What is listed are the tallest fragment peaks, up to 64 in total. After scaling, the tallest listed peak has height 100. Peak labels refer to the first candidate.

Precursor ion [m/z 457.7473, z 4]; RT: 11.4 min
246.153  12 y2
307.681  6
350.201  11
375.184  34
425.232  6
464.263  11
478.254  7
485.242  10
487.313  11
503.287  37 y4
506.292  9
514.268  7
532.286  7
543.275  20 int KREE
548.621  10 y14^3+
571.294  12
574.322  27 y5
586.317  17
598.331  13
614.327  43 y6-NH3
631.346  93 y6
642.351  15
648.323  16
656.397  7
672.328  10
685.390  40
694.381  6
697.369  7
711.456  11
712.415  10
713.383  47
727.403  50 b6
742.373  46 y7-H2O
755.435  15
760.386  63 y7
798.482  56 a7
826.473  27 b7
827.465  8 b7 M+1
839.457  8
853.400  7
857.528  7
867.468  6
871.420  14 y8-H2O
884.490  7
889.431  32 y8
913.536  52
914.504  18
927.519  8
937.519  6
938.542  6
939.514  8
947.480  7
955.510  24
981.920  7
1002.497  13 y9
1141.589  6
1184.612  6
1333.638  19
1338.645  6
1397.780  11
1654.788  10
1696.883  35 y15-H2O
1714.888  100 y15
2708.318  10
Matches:
1. LAKREEVLEEGAKEAR, 99%
Modified residues: none
Chemical formula: C77H134N24O27
Mass error: -13.6 ppm
Bond coverage: 10 of 15

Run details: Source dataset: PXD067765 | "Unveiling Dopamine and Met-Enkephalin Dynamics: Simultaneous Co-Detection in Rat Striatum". organism=Rattus norvegicus. Conditions of this sample: material: striatal slice releasate; extract: C18 microbead capture. Enzyme field: none; sample not digested. What were the spectra measured on? timsTOF Pro 2.